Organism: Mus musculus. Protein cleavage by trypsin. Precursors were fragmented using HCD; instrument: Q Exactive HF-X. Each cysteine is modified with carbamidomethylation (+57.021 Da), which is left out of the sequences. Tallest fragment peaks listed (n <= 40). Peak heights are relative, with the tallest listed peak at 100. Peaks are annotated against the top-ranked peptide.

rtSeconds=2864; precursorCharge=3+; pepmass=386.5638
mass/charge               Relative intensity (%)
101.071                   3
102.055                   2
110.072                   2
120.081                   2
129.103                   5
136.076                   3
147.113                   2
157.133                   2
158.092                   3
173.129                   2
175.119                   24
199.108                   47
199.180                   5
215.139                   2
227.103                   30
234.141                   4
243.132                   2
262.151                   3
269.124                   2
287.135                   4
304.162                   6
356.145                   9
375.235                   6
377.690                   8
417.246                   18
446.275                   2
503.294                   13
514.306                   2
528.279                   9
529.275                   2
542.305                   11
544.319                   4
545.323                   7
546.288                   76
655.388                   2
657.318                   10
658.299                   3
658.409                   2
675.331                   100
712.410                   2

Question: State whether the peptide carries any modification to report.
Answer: No, none to report.

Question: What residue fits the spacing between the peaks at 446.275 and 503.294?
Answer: The distance between the peaks is 57.019, which fits the residue mass of glycine (G), 57.021.

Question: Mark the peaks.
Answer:
ion	m/z
y1+ +R	175.119
y2+ +S	262.151
y3+ +L	375.235
y4+ +A	446.275
y5+ +G	503.294
b5+	542.305
b6+ +L	655.388
b7+ +G	712.410
y1-NH3+	158.092
b4-H2O++	234.141
Q immonium	101.071

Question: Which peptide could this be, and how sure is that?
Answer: RIQSGLGALSR (99%)

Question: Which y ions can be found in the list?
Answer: y1, y2, y3, y4 and y5.

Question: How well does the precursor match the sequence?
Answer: m/z (calc) = 386.5632; error = +1.7 ppm.

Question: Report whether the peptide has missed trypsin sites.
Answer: 1, on the C-terminal side of R1.